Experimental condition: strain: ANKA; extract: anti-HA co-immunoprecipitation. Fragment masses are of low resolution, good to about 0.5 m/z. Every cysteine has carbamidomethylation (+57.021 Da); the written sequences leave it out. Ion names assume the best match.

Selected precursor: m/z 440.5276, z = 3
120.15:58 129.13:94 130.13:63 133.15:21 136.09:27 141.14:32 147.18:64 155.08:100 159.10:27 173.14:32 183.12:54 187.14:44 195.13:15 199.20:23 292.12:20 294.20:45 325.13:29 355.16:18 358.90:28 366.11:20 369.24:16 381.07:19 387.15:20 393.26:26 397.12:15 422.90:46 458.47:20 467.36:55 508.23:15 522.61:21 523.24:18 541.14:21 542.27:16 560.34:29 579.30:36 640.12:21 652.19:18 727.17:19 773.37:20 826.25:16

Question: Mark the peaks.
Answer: {"y1": 147.18, "y2": 294.20, "y3": 393.26, "y4": 508.23, "y5": 579.30, "y6^2": 358.90, "y7": 773.37, "y8^2": 467.36, "y9^3": 355.16, "y10^2": 560.34, "b4": 387.15, "y1-H2O": 129.13, "b2-H2O": 183.12, "b4-H2O": 369.24, "a2": 173.14, "immonium F": 120.15}

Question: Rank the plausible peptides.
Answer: EAGECGHADVFK
Confidence: 99%

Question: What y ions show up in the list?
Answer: y1, y2, y3, y4, y5, y6, y7, y8, y9 and y10.